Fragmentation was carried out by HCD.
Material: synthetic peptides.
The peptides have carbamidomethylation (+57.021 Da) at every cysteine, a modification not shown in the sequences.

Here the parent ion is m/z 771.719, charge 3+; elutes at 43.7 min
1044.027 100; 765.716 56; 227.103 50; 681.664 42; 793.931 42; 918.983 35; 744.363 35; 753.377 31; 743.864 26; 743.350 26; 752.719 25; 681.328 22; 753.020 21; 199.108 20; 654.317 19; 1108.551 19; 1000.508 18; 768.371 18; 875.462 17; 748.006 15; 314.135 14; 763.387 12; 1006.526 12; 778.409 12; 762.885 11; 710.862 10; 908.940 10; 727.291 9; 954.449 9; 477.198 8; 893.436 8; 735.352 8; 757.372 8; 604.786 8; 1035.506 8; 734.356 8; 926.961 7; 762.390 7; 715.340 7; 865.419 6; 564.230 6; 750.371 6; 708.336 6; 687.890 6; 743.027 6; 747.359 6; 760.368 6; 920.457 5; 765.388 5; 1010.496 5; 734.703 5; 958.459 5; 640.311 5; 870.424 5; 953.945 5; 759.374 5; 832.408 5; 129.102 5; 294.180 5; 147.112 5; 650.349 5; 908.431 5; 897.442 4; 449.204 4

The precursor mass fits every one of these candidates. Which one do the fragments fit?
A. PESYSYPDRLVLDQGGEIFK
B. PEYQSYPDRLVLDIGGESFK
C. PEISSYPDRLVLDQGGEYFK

Answer: A
How many b and y ions match? 25 for A, 6 for B and 6 for C.

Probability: 0.99
Fragment ions: 147.112 is y1, 294.180 is y2, 650.349 is y6, 778.409 is y7, 893.436 is y8, 1006.526 is y9, 687.890 is y12^2, 793.931 is y14^2, 875.462 is y15^2, 918.983 is y16^2, 1000.508 is y17^2, 1044.027 is y18^2, 1108.551 is y19^2, 227.103 is b2, 314.135 is b3, 477.198 is b4, 564.230 is b5, 727.291 is b6, 604.786 is b10^2, 654.317 is b11^2, 710.862 is b12^2, 768.371 is b13^2, 832.408 is b14^2, 953.945 is b17^2, 1010.496 is b18^2, 129.102 is y1-H2O, 1035.506 is y18-NH3^2, 759.374 is b13-H2O^2, 199.108 is a2, 449.204 is a4, 765.716 is parent-H2O^3, 954.449 is b17^2 13C